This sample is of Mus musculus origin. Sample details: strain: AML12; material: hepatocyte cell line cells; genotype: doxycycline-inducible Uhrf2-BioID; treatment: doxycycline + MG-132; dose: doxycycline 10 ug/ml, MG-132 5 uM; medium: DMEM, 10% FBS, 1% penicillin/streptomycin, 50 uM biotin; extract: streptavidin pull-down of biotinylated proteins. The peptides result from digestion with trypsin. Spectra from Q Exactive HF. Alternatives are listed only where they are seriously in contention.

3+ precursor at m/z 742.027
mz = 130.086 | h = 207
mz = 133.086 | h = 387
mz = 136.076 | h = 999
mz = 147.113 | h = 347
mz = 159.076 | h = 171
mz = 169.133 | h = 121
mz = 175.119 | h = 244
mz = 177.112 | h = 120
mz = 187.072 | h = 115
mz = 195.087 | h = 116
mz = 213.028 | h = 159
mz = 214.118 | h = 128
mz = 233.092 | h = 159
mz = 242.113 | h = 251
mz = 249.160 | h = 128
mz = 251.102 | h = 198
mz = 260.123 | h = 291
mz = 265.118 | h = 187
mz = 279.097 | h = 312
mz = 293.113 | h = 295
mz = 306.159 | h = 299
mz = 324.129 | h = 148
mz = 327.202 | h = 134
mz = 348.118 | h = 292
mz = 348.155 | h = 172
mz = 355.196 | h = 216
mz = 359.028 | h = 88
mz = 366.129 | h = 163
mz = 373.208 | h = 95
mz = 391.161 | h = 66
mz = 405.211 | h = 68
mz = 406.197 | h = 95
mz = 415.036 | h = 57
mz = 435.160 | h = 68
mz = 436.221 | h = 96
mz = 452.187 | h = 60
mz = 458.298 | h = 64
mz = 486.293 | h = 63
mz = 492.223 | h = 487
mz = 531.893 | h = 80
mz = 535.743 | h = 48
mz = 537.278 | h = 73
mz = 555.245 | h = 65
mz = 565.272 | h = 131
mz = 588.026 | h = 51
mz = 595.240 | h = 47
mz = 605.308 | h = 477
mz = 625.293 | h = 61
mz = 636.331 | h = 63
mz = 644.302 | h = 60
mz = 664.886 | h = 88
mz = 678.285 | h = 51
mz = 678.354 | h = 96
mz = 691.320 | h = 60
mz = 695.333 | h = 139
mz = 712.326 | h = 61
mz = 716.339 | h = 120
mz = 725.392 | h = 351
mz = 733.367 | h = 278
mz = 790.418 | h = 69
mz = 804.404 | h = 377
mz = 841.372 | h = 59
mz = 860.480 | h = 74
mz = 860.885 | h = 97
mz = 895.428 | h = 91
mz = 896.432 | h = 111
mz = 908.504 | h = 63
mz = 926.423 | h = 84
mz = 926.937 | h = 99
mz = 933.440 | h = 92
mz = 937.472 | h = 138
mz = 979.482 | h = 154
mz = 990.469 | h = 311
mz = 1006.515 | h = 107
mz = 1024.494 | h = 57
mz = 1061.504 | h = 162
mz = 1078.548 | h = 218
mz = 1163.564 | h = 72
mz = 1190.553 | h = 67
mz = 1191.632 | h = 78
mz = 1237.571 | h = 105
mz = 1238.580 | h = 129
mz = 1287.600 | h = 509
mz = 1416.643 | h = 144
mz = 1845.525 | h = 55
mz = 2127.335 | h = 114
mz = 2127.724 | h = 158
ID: TGTLIQGHEPEAGEAQLGEMR
Match confidence: 0.99
Modifications: none
Elemental formula: C92H150N28O34S
Calculated mass: 2223.0590 Da
Matched intensity: 40%
Cleavages seen: 17 of 20
Protein match: Zinc finger protein 516 (Znf516, Q7TSH3)
Taxon: Mus musculus
Precursor neutral mass: 2223.059 Da
Ion assignments: 1287.600 -> y12, 492.223 -> y4, 605.308 -> y5, 804.404 -> y7, 990.469 -> y9, 306.159 -> y2, 260.123 -> b3, 733.367 -> y6, 242.113 -> b3-H2O, 175.119 -> y1, 355.196 -> b4-H2O, 159.076 -> b2, 1061.504 -> y10, 324.129 -> int. GHE, 1416.643 -> y13, 937.472 -> b9, 716.339 -> y6-NH3, 860.885 -> y16-H2O^2, 373.208 -> b4, 933.440 -> y8, 895.428 -> b18^2, 926.423 -> y17^2, 1163.564 -> b11, 790.418 -> b8-H2O, 1190.553 -> y11, 458.298 -> a5, 486.293 -> b5, 644.302 -> y12^2, 452.187 -> int. QGHE, 1024.494 -> y19-H2O^2